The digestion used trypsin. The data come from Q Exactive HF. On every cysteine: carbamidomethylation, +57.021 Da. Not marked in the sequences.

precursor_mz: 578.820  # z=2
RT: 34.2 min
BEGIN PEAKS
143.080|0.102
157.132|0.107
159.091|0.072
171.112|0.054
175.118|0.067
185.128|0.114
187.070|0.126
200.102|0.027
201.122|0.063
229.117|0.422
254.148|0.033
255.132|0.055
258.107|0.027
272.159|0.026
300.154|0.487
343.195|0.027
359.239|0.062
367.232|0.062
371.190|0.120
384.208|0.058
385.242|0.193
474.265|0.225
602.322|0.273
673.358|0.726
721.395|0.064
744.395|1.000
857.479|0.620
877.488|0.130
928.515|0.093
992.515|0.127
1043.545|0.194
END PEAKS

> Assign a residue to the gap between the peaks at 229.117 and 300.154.
Observed difference: 71.037. Matching residue: alanine (A). Residue mass: 71.037.

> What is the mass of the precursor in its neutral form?
The m/z less the proton mass (1.00728), all multiplied by 2, is 1155.625 Da.

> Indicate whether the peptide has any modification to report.
No modifications to list.

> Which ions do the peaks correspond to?
y3 = 359.239, y4 = 474.265, y5 = 602.322, y6 = 673.358, y7 = 744.395, y8 = 857.479, y9 = 928.515, y10 = 1043.545, b2 = 229.117, b3 = 300.154, y2-H2O = 185.128, a2 = 201.122, a3 = 272.159, int DA = 187.070, int DALA = 371.190

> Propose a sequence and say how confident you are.
LDALAAQDRLA (prob. 99%)
Further peaks fit a co-eluting peptide: AAGEVEAIDGVTGRYPK, 3+, precursor 578.30. Ions: b2 = 143.080, b3 = 200.102, y6 = 721.395, y8 = 877.488, y9 = 992.515